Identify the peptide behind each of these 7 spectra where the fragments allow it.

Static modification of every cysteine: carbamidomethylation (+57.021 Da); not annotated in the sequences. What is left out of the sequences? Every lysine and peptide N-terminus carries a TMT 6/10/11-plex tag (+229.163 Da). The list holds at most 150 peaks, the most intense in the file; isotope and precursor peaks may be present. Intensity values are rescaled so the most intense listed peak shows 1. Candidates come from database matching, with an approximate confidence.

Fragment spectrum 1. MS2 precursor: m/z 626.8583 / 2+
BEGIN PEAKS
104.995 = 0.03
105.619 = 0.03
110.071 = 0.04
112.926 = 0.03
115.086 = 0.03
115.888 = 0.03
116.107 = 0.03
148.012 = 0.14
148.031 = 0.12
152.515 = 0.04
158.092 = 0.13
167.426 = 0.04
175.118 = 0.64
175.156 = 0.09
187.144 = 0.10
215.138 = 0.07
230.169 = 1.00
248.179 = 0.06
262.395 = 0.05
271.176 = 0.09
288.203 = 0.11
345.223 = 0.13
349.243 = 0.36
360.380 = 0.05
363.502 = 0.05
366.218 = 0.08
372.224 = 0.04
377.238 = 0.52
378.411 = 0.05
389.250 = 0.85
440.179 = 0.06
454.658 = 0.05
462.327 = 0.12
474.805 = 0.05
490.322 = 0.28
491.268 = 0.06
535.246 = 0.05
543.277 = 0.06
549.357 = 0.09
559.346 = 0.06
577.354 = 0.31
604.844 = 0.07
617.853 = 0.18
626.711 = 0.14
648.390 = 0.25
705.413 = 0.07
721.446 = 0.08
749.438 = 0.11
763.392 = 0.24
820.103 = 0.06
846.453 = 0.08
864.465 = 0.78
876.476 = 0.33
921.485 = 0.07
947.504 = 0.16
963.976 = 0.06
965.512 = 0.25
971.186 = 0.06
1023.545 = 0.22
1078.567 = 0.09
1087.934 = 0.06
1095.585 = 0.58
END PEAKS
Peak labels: 175.118 y1; 288.203 y2; 389.250 y3; 763.392 y7; 876.476 y8; 377.238 b1; 490.322 b2; 577.354 b3; 648.390 b4; 749.438 b5; 864.465 b6; 965.512 b7; 158.092 y1-NH3; 271.176 y2-NH3; 372.224 y3-NH3; 559.346 b3-H2O; 846.453 b6-H2O; 947.504 b7-H2O; 349.243 a1; 462.327 a2; 549.357 a3; 721.446 a5; 617.853 parent-H2O 2+; 187.144 int(TI-CO); 215.138 int(TI); 230.169 tag ion
Interpretation: FISATDTIR
Assignment confidence: near certain
Competing matches: none

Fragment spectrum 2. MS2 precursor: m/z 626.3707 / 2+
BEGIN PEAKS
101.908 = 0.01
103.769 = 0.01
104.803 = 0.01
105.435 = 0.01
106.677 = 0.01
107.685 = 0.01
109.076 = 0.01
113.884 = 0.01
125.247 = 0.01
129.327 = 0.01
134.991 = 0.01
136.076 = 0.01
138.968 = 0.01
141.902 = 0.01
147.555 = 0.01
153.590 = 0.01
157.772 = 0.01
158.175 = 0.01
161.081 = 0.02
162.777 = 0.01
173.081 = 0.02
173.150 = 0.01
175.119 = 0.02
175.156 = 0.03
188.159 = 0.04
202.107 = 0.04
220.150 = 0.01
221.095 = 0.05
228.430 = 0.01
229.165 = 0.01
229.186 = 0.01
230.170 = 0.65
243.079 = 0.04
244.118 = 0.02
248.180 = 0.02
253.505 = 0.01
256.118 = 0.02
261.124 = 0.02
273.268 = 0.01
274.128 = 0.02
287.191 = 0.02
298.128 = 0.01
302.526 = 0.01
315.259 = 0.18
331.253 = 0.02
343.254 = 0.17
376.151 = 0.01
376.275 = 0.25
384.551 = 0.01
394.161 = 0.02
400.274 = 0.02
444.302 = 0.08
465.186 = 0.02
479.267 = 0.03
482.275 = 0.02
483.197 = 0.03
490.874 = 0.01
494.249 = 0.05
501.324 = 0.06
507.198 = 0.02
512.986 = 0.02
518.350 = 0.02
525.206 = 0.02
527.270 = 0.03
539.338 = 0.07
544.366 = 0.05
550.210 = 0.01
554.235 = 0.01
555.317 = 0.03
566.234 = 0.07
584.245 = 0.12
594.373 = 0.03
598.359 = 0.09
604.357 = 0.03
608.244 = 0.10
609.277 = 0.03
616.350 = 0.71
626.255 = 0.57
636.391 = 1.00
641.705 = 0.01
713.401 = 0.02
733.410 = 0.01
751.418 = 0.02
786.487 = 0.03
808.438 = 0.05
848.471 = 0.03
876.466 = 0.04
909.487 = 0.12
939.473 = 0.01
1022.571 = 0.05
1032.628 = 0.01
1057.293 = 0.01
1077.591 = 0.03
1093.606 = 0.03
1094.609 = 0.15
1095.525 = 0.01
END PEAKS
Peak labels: 376.275 y1; 539.338 y2; 636.391 y3; 751.418 y4; 808.438 y5; 909.487 y6; 343.254 b1; 444.302 b2; 501.324 b3; 616.350 b4; 713.401 b5; 876.466 b6; 733.410 y4-H2O; 315.259 a1; 848.471 a6; 261.124 int(PY); 376.151 int(DPY); 136.076 imm Y; 230.170 tag ion
Interpretation: ITGDPYK
Assignment confidence: near certain
Competing matches: none

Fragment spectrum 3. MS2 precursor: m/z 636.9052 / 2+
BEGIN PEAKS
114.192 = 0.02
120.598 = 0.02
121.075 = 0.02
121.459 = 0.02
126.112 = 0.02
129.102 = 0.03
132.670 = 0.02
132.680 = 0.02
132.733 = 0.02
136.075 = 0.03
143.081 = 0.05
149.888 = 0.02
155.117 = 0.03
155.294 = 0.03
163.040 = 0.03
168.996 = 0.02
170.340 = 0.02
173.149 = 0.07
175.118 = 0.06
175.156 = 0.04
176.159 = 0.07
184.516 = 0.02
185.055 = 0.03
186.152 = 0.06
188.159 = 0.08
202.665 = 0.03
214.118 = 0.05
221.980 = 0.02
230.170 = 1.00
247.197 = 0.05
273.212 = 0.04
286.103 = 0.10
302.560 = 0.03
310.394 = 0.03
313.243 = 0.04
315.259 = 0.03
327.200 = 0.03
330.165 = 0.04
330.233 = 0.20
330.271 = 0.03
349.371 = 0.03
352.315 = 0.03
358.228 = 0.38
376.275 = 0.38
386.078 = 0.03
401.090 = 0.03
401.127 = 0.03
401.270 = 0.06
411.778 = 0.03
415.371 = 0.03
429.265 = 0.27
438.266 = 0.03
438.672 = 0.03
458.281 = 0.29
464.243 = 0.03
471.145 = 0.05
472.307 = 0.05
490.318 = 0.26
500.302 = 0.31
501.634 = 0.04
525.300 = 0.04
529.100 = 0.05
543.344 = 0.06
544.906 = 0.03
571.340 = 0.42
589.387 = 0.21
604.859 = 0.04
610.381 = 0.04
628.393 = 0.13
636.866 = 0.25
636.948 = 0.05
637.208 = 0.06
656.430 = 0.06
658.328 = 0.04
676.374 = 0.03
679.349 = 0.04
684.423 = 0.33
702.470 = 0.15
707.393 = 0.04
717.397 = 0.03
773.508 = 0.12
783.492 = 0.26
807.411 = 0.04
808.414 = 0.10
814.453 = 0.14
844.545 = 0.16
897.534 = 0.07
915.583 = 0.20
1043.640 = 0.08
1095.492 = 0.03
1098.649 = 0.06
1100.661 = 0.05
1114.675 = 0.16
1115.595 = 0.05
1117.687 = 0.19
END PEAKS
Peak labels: 376.275 y1; 589.387 y4; 702.470 y5; 773.508 y6; 844.545 y7; 429.265 b3; 500.302 b4; 571.340 b5; 684.423 b6; 897.534 b9; 273.212 a1; 401.270 a3; 472.307 a4; 543.344 a5; 656.430 a6; 628.393 parent-NH3 2+; 214.118 int(GGV); 327.200 int(IGGV); 230.170 tag ion
Interpretation: AAGAAIGGVK
Assignment confidence: toss-up
Competing matches: AGAAAIGGVK - toss-up

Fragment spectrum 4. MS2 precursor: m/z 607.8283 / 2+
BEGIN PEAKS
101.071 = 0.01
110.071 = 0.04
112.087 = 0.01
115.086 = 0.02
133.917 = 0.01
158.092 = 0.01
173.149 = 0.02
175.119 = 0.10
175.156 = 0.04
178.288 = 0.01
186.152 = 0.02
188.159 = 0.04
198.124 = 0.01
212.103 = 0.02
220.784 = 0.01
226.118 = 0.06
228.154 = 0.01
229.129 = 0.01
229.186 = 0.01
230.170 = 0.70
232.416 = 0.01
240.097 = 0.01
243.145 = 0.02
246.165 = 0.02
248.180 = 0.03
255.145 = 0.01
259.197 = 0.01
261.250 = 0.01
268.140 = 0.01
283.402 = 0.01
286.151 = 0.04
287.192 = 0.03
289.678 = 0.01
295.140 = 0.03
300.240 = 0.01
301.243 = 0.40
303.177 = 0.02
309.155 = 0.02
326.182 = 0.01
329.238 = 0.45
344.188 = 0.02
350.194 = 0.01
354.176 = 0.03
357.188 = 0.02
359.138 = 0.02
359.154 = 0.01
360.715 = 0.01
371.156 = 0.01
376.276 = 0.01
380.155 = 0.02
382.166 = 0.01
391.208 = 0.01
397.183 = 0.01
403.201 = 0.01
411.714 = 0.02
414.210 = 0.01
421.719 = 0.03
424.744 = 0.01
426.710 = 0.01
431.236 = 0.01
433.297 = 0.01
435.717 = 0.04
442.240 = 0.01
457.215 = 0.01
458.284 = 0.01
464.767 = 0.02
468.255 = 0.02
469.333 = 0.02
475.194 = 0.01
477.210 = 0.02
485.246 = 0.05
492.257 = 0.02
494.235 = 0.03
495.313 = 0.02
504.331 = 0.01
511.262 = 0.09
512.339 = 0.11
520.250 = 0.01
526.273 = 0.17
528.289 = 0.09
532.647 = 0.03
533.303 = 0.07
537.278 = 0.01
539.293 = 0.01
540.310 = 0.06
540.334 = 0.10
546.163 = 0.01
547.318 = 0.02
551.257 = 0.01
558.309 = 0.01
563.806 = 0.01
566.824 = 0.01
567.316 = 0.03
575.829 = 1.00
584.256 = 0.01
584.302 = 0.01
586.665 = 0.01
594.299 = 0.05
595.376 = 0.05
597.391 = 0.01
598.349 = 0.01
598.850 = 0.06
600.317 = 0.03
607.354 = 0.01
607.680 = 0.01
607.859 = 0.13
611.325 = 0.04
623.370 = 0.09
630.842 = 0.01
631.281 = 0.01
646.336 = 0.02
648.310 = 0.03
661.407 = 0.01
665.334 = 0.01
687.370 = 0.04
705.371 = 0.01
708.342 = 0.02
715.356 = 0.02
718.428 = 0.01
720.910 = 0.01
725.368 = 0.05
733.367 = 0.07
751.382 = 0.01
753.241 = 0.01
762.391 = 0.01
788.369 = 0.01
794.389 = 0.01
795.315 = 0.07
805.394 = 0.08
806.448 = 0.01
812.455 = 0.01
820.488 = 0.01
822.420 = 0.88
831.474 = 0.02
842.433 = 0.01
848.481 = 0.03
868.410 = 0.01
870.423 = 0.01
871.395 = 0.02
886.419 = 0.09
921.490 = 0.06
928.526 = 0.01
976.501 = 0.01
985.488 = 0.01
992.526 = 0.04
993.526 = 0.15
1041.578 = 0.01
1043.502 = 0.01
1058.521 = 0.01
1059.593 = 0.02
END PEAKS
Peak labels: 175.119 y1; 303.177 y2; 431.236 y3; 528.289 y4; 886.419 y7; 329.238 b1; 540.334 b3; 687.370 b4; 158.092 y1-NH3; 286.151 y2-NH3; 414.210 y3-NH3; 511.262 y4-NH3; 611.325 y5-CH4SO; 725.368 y6-CH4SO; 822.420 y7-CH4SO; 623.370 b4-CH4SO; 848.481 b6-CH4SO; 301.243 a1; 512.339 a3; 575.829 parent-CH4SO 2+; 354.176 int(PQQ); 359.138 int(PNM[Oxidation]); 101.071 imm Q; 112.087 imm R-NH3; 230.170 tag ion
Interpretation: VPNM[Oxidation]PQQR
Assignment confidence: near certain
Competing matches: none

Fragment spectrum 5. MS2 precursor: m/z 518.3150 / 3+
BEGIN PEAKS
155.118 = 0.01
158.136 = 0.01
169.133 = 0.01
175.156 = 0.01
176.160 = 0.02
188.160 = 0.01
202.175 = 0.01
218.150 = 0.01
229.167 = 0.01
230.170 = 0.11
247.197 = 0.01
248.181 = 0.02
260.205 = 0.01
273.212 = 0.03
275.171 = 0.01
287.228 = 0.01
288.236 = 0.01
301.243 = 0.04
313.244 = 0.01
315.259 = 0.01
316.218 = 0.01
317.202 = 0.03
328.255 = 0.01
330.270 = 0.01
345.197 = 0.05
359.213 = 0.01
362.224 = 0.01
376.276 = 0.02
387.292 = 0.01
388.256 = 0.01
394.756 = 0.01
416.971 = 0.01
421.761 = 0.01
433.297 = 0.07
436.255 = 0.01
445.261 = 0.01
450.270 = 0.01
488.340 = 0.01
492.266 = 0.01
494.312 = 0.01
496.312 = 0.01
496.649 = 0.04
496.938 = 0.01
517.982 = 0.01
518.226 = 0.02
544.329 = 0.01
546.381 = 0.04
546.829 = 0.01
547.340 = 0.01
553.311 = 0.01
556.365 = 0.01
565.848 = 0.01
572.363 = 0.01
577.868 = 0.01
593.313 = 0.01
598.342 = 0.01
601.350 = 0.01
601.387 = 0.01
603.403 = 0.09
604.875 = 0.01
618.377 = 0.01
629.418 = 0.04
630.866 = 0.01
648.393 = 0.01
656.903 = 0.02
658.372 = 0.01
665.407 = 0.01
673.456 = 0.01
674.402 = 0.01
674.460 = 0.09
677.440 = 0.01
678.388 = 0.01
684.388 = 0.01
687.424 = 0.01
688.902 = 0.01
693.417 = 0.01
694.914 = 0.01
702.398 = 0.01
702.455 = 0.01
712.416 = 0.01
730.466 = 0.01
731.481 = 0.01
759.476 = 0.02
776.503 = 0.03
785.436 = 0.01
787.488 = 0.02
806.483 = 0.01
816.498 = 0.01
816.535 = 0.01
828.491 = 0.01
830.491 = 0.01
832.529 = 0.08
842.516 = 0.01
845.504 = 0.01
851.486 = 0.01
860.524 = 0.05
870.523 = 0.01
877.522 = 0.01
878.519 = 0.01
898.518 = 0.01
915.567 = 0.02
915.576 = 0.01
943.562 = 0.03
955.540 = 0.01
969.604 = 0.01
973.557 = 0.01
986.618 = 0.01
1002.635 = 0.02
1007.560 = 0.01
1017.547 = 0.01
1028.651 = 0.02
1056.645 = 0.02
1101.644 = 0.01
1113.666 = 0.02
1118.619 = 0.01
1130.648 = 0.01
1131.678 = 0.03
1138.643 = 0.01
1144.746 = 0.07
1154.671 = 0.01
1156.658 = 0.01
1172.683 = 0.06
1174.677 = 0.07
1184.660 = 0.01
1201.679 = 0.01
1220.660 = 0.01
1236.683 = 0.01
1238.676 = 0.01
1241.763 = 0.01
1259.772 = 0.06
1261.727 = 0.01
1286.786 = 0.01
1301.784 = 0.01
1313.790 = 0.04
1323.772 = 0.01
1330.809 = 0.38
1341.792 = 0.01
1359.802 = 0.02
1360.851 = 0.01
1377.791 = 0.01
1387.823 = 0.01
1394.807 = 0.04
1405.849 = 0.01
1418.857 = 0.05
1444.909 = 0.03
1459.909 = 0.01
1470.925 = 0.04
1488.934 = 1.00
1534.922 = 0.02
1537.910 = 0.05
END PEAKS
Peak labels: 376.276 y1; 433.297 y2; 546.381 y3; 693.417 y4; 851.486 y6; 604.875 y7 2+; 345.197 b1; 702.455 b2; 759.476 b3; 860.524 b4; 1007.560 b5; 629.418 y4-CH4SO; 730.466 y5-CH4SO; 787.488 y6-CH4SO; 1144.746 y7-CH4SO; 842.516 b4-H2O; 421.761 b4-H2O 2+; 943.562 b5-CH4SO; 1056.645 b6-CH4SO; 1113.666 b7-CH4SO; 317.202 a1; 674.460 a2; 731.481 a3; 832.529 a4; 230.170 tag ion
Interpretation: DKGTM[Oxidation]LGK
Assignment confidence: very likely
Competing matches: none

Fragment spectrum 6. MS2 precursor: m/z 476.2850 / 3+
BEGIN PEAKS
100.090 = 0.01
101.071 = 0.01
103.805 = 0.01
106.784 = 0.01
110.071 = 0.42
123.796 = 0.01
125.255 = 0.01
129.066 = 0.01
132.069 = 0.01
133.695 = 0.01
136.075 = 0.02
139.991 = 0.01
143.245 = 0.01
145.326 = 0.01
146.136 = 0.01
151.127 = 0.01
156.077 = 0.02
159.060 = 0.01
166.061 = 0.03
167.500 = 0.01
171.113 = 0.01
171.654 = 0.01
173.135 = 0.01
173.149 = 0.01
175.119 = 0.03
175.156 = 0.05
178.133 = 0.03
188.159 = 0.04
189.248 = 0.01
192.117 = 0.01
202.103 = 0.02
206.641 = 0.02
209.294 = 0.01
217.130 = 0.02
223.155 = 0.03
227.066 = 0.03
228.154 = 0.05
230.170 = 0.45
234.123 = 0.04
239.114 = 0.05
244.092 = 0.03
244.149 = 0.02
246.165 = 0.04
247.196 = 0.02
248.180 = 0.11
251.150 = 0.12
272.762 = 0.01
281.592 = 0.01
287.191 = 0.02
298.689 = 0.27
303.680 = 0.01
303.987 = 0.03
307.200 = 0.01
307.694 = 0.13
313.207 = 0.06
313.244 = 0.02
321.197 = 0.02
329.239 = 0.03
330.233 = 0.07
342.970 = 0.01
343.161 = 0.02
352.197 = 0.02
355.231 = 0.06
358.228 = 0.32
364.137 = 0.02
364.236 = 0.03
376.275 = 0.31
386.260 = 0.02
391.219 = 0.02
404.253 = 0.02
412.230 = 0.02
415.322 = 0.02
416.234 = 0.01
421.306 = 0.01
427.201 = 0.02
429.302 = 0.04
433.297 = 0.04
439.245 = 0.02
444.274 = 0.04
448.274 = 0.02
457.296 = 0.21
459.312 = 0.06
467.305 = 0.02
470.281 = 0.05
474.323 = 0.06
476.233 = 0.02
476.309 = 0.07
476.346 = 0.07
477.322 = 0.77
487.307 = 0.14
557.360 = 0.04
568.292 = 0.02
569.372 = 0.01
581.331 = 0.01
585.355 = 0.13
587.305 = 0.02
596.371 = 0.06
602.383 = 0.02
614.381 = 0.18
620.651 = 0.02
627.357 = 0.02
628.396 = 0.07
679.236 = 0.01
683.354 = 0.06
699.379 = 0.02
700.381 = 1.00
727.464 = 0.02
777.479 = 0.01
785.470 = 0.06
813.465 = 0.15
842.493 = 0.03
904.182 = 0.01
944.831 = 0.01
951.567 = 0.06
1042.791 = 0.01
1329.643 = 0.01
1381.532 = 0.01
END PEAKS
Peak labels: 376.275 y1; 614.381 y3; 307.694 y3 2+; 727.464 y4; 364.236 y4 2+; 842.493 y5; 358.228 b1; 457.296 b2; 585.355 b3; 700.381 b4; 813.465 b5; 459.312 y2-H2O; 596.371 y3-H2O; 298.689 y3-H2O 2+; 355.231 y4-H2O 2+; 683.354 b4-NH3; 330.233 a1; 429.302 a2; 557.360 a3; 785.470 a5; 470.281 parent-H2O 3+; 223.155 int(LH-CO); 239.114 int(HT); 244.092 int(QD); 251.150 int(LH); 343.161 int(VQD); 352.197 int(LHT); 101.071 imm Q; 110.071 imm H; 230.170 tag ion
Interpretation: QVQDLHTK
Assignment confidence: near certain
Competing matches: none

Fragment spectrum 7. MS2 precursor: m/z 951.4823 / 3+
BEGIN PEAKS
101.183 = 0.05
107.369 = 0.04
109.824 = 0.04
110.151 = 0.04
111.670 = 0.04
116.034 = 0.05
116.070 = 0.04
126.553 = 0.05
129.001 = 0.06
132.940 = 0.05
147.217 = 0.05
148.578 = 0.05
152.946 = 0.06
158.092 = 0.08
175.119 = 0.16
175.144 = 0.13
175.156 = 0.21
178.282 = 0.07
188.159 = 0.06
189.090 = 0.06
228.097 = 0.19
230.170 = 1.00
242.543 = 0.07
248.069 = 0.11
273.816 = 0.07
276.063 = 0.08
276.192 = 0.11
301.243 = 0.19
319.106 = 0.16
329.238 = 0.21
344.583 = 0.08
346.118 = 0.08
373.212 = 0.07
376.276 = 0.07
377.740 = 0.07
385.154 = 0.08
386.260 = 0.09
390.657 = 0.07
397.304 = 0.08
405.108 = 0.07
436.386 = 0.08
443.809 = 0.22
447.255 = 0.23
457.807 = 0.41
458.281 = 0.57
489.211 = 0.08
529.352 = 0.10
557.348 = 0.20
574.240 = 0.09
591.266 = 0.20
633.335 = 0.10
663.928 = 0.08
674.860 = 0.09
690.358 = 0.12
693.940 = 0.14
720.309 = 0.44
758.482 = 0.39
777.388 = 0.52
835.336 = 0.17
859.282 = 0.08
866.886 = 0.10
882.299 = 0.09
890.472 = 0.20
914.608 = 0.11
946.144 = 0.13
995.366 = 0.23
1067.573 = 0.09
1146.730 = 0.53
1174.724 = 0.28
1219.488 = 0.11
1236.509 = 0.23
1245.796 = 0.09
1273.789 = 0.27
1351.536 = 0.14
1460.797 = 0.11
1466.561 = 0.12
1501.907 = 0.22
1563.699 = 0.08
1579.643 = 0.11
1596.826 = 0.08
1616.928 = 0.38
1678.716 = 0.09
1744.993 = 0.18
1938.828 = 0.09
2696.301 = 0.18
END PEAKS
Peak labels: 175.119 y1; 591.266 y5; 720.309 y6; 835.336 y7; 995.366 y8; 1236.509 y10; 1351.536 y11; 1466.561 y12; 1579.643 y13; 1678.716 y14; 1938.828 y16; 329.238 b1; 458.281 b2; 557.348 b3; 914.608 b4; 457.807 b4 2+; 1174.724 b6; 1273.789 b7; 693.940 b8 2+; 1501.907 b9; 1616.928 b10; 1744.993 b11; 158.092 y1-NH3; 574.240 y5-NH3; 1219.488 y10-NH3; 301.243 a1; 529.352 a3; 1146.730 a6; 1245.796 a7; 248.069 int(CD-CO); 276.063 int(CD); 346.118 int(CQG); 405.108 int(CDE); 230.170 tag ion
Interpretation: VEVKPYVLDDQLCDECQGAR
Assignment confidence: near certain
Competing matches: none

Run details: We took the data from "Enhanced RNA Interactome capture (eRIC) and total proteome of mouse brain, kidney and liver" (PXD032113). Source species: Mus musculus. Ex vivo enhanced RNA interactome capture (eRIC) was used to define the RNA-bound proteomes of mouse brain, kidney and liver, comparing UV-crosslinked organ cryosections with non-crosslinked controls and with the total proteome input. Organ cryosections UV-crosslinked (254 nm) or not, lysed, poly(A) RNPs captured on LNA2.T beads and RNase-eluted; SP3 digestion, TMT10plex labelling, high-pH fractionation; nano-LC C18 on Orbitrap Fusion Lumos, positive DDA. The protease used was trypsin. Instrument of acquisition: Orbitrap Fusion Lumos.